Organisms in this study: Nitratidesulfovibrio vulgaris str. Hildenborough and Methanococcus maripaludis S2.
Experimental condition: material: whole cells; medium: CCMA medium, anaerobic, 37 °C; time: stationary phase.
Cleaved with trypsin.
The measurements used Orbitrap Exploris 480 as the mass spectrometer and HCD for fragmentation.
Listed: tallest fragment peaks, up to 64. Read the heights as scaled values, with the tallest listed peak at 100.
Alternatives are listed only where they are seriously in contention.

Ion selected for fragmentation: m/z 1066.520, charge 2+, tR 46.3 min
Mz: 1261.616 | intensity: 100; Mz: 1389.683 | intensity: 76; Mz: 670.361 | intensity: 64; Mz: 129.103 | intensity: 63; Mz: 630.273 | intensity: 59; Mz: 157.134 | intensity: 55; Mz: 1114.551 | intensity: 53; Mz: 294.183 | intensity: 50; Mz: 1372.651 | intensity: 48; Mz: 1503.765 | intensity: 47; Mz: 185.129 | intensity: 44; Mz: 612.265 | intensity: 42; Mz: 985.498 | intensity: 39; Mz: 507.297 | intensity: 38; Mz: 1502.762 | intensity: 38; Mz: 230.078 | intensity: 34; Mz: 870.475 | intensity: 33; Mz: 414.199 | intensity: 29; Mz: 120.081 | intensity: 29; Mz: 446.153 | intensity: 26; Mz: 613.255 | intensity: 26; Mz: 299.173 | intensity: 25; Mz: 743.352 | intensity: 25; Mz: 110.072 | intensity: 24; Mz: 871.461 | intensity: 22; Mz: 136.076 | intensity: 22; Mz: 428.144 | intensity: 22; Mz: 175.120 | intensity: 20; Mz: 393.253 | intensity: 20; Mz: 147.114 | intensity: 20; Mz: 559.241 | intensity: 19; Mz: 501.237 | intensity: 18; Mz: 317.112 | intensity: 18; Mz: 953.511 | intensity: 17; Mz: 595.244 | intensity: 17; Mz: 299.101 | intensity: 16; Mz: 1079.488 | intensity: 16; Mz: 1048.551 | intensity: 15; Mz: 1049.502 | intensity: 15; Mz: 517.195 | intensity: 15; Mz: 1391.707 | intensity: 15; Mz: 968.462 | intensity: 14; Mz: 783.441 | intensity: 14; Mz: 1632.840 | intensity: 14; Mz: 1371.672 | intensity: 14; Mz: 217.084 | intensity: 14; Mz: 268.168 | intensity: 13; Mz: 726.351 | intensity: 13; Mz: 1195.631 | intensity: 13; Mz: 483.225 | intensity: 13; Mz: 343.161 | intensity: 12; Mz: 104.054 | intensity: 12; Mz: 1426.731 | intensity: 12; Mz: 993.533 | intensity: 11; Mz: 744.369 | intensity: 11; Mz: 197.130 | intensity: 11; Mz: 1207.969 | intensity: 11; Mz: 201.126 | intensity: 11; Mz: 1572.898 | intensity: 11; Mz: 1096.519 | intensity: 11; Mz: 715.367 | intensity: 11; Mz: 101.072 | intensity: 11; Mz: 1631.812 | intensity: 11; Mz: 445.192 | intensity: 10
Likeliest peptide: AINDSEIQFEDSIYNVFK
Certainty: confident
Runners-up: none
PTMs: none
Molecular formula: C96H142N22O33
Source protein: Prephenate dehydratase (pheA, Q6LX25)
Taxon: Methanococcus maripaludis
Observed mass: 2131.025 Da
Order not fixed by the main ion series: A1-I2
Labelled peaks:
y1: 147.114
y2: 294.183
y3: 393.253
y4: 507.297
y5: 670.361
y6: 783.441
y7: 870.475
y8: 985.498
y9: 1114.551
y10: 1261.616
y11: 1389.683
y12: 1502.762
y13: 1631.812
b2: 185.129
b3: 299.173
b4: 414.199
b5: 501.237
b6: 630.273
b7: 743.352
y1-18: 129.103
y9-18: 1096.519
y11-18: 1371.672
y11-17: 1372.651
b5-18: 483.225
b6-18: 612.265
b6-17: 613.255
a2: 157.134
a7: 715.367
internal SI: 201.126
internal SE: 217.084
internal ND: 230.078
internal NDS-18: 299.101
internal NDS: 317.112
internal IND: 343.161
internal DSEI: 445.192
internal NDSE: 446.153
imm(Q): 101.072
imm(F): 120.081
imm(Y): 136.076
y12 13C: 1503.765